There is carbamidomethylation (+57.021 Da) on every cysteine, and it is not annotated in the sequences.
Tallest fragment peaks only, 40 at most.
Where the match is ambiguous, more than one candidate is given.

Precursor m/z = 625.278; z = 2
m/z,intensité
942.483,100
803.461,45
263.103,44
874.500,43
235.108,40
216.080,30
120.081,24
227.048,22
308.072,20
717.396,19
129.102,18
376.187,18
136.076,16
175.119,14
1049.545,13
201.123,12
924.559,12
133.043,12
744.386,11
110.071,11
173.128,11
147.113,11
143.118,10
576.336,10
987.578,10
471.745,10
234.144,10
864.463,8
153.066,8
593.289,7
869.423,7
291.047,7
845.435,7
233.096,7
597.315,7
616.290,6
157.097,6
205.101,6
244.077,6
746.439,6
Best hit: CM[Oxidation]PTFQFFR (prob. 0.99)
Bonds covered: 5 of 8 | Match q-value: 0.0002 | Precursor neutral mass: 1248.541 Da | Residues the ladder does not order: C1-M2, Q6-F8
Fragment ions: 120.08 = F immonium, 133.04 = a(1), 175.12 = y(1), 244.08 = b(2)-CH4SO, 308.07 = b(2), 471.75 = y(7)^2+, 597.32 = y(4), 744.39 = y(5), 845.44 = y(6), 942.48 = y(7)

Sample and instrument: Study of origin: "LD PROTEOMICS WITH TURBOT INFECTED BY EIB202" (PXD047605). Taxonomy: Scophthalmus maximus. Sample conditions: material: liver lipid droplets; time: 48 hours post-injection; treatment: PBS injection (control). Protein digestion was performed with trypsin. Fragment spectra were generated by HCD and measured on Q Exactive HF.